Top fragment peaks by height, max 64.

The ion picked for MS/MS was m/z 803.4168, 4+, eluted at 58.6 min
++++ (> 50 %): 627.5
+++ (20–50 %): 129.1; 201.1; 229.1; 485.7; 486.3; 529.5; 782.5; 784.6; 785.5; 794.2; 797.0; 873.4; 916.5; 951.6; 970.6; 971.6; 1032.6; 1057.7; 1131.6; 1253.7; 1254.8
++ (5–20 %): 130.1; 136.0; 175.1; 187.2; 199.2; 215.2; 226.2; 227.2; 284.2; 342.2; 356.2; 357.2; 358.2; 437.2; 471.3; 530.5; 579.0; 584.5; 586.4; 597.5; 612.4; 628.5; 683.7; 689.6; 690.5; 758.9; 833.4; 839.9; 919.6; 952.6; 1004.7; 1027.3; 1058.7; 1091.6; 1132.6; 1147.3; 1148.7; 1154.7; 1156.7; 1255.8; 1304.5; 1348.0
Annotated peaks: y1 175.1; y8 873.4; y9 970.6; y9^2 485.7; y10 1057.7; y10^2 529.5; y11 1156.7; y11^2 579.0; y12 1253.7; y12^2 627.5; y29^3 1032.6; b2 229.1; b3 342.2; b4 471.3; b5 586.4; y25-H2O^2 1304.5; a2 201.1; y9 iso1 971.6; y10 iso1 1058.7; y12 iso1 1254.8
Proposed sequence: DLIEDSSVQKDGLNQTTIPVSPPSTTKPSR, probability 99%
Modified residues: none; Elemental formula: C136H228N38O51; Calculated mass: 3209.6416 Da; Precursor error: -1.1 ppm; Bonds covered: 11 of 29; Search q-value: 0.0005; Measured neutral mass: 3209.638 Da; Order not fixed by the main ion series: S6-I18, P23-S29

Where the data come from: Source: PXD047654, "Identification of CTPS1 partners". The material is from Homo sapiens. Experimental condition: strain: HEK293T; material: cells; extract: GFP-Trap immunoprecipitate, on-bead tryptic digest. The proteins underwent trypsin digestion. MS2 spectra: HCD, acquired on Orbitrap Fusion. Fragment tolerance: 0.5 m/z.